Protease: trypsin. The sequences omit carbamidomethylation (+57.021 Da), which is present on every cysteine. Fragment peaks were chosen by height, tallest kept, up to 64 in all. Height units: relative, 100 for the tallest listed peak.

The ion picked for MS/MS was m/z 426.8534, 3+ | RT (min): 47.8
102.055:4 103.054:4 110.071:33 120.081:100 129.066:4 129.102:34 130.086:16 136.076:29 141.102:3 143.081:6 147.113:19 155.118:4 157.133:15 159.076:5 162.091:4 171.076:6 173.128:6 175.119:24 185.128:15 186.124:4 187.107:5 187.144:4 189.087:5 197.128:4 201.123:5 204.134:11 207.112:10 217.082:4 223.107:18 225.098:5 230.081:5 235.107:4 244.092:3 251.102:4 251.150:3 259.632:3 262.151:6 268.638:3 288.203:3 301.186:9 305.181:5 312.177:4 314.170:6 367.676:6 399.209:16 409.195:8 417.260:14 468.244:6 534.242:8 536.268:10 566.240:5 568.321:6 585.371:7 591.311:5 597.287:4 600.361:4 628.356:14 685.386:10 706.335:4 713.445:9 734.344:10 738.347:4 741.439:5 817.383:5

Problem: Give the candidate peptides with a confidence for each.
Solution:
1. FSYM(+15.99)HEYTGK | 99%

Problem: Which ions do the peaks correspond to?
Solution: [(120.081, "imm. F"), (129.102, "y1-H2O"), (110.071, "imm. H"), (136.076, "imm. Y"), (147.113, "y1"), (223.107, "internal SY-CO"), (130.086, "y1-NH3"), (204.134, "y2"), (734.344, "y6"), (207.112, "a2"), (534.242, "y9-CH4SO++"), (367.676, "y6++"), (468.244, "y4"), (159.076, "internal TG"), (817.383, "y7-CH4SO"), (566.240, "y9++"), (305.181, "y3"), (187.107, "y2-NH3"), (251.102, "internal SY"), (235.107, "b2"), (597.287, "y5"), (102.055, "imm. E"), (186.124, "y2-H2O")]

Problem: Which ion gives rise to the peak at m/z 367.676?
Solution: For m/z 367.676, the assignment is y6++: the last 6 residues (HEYTGK), charge 2+.

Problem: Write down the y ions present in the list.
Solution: y1, y2, y3, y4, y5, y6 and y9.

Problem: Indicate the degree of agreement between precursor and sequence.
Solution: The computed m/z is 426.8535; the error is therefore -0.2 ppm.